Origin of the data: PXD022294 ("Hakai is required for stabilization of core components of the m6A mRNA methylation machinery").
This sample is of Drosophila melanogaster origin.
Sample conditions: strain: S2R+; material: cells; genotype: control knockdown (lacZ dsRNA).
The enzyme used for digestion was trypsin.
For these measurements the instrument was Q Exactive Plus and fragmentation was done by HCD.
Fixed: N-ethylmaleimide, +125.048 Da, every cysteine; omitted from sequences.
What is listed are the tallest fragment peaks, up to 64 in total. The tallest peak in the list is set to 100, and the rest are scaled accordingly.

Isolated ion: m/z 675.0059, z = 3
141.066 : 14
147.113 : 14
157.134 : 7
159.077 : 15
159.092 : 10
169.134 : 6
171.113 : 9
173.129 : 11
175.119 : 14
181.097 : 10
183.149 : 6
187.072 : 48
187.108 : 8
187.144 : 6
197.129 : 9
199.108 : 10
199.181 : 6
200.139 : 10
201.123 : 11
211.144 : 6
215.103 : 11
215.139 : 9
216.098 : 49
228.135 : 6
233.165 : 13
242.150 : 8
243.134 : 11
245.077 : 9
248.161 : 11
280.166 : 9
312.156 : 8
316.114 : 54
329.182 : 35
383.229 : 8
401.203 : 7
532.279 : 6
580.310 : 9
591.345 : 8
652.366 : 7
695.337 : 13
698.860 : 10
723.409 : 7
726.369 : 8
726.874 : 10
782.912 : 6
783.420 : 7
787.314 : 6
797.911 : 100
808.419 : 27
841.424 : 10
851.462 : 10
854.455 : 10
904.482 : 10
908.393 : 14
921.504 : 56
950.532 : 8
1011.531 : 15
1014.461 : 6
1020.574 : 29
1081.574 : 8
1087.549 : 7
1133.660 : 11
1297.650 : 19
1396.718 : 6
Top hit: ADELPTVSEMVQAFKETK
Estimated confidence: 0.99
Modified residues: none | Precursor mass error: -1.0 ppm | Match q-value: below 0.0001 | From protein: Titin (clone 1.14, B7Z0I8) | Species: Drosophila melanogaster | Order not fixed by the main ion series: A1-D2, P5-T6, S8-E9, F14-E16
Marked peaks:
- y14++, 797.911
- b3+, 316.114
- b2+, 187.072
- y11+, 1297.650
- a2+, 159.077
- y1+, 147.113
- y2+, 248.161
- y12++, 698.860
- y7+, 851.462
- y15++, 854.455
- y8+, 950.532
- y9+, 1081.574
- b7+, 726.369
- y5+, 652.366
- y6+, 723.409
- y9-H2O++, 532.279
- y12+, 1396.718